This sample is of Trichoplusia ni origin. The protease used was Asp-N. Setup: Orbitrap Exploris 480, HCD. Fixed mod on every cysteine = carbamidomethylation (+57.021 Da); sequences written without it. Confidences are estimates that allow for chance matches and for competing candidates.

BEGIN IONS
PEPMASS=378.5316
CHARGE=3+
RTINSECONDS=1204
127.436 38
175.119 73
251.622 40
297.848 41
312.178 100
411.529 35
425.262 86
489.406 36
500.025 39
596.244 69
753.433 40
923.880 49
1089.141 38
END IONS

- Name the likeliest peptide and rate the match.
  DGAHSQIIHR, 99%

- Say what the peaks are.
  312.18 is y2; 425.26 is y3; 175.12 is y1; 596.24 is b6; 753.43 is y6

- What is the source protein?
  Polypeptide N-acetylgalactosaminyltransferase (LOC113497274, A0A7E5VWR5), residues 541 to 550.

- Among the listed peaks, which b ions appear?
  b6.

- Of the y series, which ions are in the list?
  y1, y2, y3 and y6.